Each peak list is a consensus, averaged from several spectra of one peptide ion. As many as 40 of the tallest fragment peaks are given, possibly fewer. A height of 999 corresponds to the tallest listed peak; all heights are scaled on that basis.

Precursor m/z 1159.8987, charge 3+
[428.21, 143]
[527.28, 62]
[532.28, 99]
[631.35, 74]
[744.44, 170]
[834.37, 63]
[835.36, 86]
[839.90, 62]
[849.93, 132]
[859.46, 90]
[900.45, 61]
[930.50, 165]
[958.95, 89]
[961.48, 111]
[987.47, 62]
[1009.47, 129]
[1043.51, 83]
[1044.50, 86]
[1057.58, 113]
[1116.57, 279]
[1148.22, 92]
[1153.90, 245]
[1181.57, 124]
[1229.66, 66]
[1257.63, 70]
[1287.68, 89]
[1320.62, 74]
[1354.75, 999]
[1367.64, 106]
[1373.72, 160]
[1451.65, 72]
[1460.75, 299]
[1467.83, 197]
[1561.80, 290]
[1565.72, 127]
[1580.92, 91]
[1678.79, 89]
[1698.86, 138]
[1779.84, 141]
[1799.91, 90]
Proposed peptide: AGTVRDDAGSLGGYMNLTHTSSGLWADIVAQGTR (very likely, 90%)
Molecular formula: C147H233N45O51S
Theoretical neutral mass: 3476.6743 Da
Explained intensity: 60%
Assignments: 532.28 [y5], 631.35 [y6], 744.44 [y7], 839.90 [b17++], 849.93 [y16++], 859.46 [y8], 900.45 [y17++], 930.50 [y9], 958.95 [b19++], 1009.47 [b20++], 1043.51 [b11], 1116.57 [y10], 1153.90 [parent-H2O+++], 1181.57 [b24++], 1229.66 [y11], 1320.62 [b14], 1367.64 [b27++], 1373.72 [y13], 1451.65 [b15], 1460.75 [y14], 1561.80 [y15], 1565.72 [b16], 1678.79 [b17], 1698.86 [y16], 1779.84 [b18], 1799.91 [y17]

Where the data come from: Organism(s): Escherichia coli. Peptide fragmentation: HCD.